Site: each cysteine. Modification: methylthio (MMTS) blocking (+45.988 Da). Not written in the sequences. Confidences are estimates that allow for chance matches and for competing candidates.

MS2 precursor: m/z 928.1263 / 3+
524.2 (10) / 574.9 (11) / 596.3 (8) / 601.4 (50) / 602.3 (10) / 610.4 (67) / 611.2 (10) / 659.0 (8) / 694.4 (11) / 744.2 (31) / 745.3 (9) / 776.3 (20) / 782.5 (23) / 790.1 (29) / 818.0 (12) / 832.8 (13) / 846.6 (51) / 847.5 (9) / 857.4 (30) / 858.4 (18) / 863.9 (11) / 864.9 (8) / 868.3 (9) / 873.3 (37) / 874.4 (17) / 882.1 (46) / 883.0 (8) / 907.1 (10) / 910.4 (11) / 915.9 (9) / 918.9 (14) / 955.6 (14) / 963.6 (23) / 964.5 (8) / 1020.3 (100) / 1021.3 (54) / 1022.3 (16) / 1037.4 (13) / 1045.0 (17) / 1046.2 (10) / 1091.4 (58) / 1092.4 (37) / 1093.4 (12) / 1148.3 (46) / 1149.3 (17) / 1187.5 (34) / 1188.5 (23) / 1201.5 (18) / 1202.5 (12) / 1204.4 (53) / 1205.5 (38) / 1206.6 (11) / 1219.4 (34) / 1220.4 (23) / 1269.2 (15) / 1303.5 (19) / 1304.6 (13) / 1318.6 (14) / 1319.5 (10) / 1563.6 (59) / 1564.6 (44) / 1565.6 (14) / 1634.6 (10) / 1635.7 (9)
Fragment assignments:
524.2	y4
694.4	y6 +AV
857.4	y7 +Y
1091.4	y9 +AY
1204.4	y10 +I
1303.5	y11 +V
1563.6	y13 +PY
782.5	y13^2+
1634.6	y14 +A
818.0	y14^2+
955.6	y16^2+ +FK
744.2	b6
873.3	b7 +E
1148.3	b9 +FK
574.9	b9^2+
1219.4	b10 +A
610.4	b10^2+
659.0	b11^2+ +P
790.1	b13^2+ +YV
963.6	b16^2+ +IAY
1045.0	b17^2+ +Y
1187.5	b20^2+ +AVD
1269.2	b21^2+ +Y
1318.6	b22^2+ +V
1201.5	b10-H2O
846.6	b14^2+ or b21^3+
882.1	y15^2+ or b15^2+
1020.3	y8 or b8
745.3	b6 isotope
858.4	y7 isotope
874.4	b7 isotope
1092.4	y9 isotope
1149.3	b9 isotope
1202.5	b10-H2O isotope
1205.5	y10 isotope
1220.4	b10 isotope
1304.6	y11 isotope
1564.6	y13 isotope
1635.7	y14 isotope
Candidates, best first:
#1 TRENQDEFKAPYVIAYYAVDYVK, probability 99%
Modifications: none
Molecular formula: C129H188N30O39
Monoisotopic mass: 2781.3650 Da
Precursor error: -2.8 ppm
Bonds covered: 14 of 22
From protein: Protein disulfide-isomerase (BEMITA_LOCUS10188, A0A9P0F4F9)
Position in protein: 241-263
Order not fixed by the main ion series: T1-D6, F8-K9, A15-Y16, A18-V19

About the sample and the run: Sample source (organism): Bemisia tabaci. Proteolysis: trypsin. The experiment used LTQ Orbitrap Velos as its mass spectrometer. Fragment masses are of low resolution, good to about 0.5 m/z.